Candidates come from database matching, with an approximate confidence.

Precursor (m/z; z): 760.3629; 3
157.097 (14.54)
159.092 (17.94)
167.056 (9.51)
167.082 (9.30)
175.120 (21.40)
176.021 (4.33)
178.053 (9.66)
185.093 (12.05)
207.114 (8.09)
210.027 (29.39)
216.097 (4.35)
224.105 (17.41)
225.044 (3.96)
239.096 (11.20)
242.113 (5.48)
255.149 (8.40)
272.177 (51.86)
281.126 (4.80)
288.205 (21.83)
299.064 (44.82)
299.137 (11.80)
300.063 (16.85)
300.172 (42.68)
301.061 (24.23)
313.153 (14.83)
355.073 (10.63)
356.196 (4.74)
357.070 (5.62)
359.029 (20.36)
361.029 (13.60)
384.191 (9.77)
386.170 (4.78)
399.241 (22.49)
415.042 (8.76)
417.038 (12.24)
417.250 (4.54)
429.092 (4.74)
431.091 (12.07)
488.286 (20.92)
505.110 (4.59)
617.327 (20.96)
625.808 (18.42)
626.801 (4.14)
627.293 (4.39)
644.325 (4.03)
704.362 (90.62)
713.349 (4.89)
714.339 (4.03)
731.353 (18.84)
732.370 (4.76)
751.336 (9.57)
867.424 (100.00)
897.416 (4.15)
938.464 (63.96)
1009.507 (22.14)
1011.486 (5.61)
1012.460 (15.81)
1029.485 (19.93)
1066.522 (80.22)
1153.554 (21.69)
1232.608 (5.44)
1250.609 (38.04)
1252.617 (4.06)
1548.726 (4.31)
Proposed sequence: WLVMNSPSNPSGAAYSEAELR
Estimated probability: 99%
Competing matches: -
PTMs: none | Formula: C99H151N27O33S | Calculated mass: 2278.0688 Da | Precursor mass error: -0.9 ppm | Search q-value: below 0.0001 | Observed mass: 2278.067 Da | Residues whose order the peaks leave open: W1-L2, M4-N5, P7-N9
Assignments:
mz,ion
175.120,y1+
288.205,y2+
417.250,y3+
488.286,y4+
617.327,y5+
704.362,y6+
867.424,y7+
938.464,y8+
1009.507,y9+
1066.522,y10+
1153.554,y11+
1250.609,y12+
625.808,y12++
1548.726,y15+
300.172,b2+
399.241,b3+
644.325,b5+
731.353,b6+
1029.485,b9+
1232.608,y12-H2O+
627.293,b5-NH3+
713.349,b6-H2O+
1011.486,b9-H2O+
1012.460,b9-NH3+
272.177,a2+
157.097,SP-CO internal
167.082,SP-H2O internal
185.093,SP internal
216.097,SGA internal
224.105,PSG-H2O internal
242.113,PSG internal
281.126,NSP-H2O internal
299.137,NSP internal
313.153,PSGA internal
384.191,PSGAA internal
386.170,NSPS internal
159.092,imm(W)

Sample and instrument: Enzyme: trypsin. For these measurements the instrument was Q Exactive.